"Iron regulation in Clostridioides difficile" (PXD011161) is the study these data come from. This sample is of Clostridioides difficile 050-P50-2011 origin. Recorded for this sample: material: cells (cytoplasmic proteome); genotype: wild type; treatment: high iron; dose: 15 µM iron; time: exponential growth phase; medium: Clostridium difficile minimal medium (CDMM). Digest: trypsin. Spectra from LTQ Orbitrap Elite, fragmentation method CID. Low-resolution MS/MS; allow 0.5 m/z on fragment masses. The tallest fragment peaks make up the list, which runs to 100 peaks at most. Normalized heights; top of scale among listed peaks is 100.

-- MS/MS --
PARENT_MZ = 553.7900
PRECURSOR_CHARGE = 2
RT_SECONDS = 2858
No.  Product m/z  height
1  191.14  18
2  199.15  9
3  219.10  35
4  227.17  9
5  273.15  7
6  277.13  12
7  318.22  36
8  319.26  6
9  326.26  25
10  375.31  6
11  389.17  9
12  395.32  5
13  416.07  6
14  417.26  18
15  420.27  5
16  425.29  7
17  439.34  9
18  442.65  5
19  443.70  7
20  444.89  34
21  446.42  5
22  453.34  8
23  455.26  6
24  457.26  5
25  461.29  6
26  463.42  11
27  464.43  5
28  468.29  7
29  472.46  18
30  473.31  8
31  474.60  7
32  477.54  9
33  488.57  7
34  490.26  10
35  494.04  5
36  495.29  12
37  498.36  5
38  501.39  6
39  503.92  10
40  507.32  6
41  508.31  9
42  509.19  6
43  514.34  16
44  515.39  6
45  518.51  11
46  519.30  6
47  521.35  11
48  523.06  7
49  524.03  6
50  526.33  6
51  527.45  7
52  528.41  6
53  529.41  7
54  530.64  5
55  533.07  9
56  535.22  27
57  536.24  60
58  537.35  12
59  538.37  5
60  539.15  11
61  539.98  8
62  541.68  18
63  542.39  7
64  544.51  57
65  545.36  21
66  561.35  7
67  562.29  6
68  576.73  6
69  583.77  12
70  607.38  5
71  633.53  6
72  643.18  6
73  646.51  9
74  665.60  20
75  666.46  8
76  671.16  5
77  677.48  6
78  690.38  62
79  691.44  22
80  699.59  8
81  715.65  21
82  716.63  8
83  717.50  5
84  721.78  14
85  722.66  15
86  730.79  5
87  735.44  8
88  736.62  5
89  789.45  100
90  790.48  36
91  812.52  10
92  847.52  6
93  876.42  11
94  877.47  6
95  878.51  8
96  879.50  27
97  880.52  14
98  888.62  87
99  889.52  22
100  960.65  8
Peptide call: AFVVEDADIK (prob. 0.99)
Modified residues: none; Monoisotopic mass: 1105.5655 Da; Explained intensity: 41%; Cleavages seen: 9 of 9; Organism: Clostridioides difficile; Measured neutral mass: 1105.565 Da
Assigned peaks:
191.14 a2
219.10 b2
318.22 b3
375.31 y3
417.26 b4
444.89 y8^2
446.42 y4
518.51 y9^2
544.51 p-H2O^2
561.35 y5
690.38 y6
691.44 y6 13C
789.45 y7
790.48 y7 13C
847.52 b8
888.62 y8
889.52 y8 13C
960.65 b9